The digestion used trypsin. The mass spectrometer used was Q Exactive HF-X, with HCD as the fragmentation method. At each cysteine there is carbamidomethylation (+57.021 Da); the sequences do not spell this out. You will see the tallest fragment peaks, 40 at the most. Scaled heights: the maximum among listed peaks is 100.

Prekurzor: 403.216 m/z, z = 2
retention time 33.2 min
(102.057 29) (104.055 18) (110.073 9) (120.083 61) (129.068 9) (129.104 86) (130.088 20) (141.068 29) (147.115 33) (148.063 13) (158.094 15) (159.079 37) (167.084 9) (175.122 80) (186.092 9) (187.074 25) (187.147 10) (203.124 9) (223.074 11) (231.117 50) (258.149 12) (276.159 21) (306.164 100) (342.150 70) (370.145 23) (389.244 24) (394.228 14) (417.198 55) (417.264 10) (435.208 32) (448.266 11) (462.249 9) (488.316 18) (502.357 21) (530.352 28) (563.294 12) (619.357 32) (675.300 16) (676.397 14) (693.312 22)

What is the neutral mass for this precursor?
It comes to 804.417 Da, via (m/z − 1.00728) × 2.

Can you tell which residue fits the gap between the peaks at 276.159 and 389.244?
Gap: 113.085 | Match: leucine or isoleucine (L/I) | Residue mass: 113.084

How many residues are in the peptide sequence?
The peptide is 7 residues long.

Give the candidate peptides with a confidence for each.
{"GEMVLEK": 0.98}

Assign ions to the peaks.
102.057 imm. E; 104.055 imm. M; 129.104 y1-H2O; 130.088 y1-NH3; 147.115 y1; 159.079 a2; 187.074 b2; 258.149 y2-H2O; 276.159 y2; 389.244 y3; 488.316 y4; 619.357 y5

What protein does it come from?
RNA helicase (deaD, A0A1D2KMV1, Brochothrix thermosphacta), residues 457 to 463.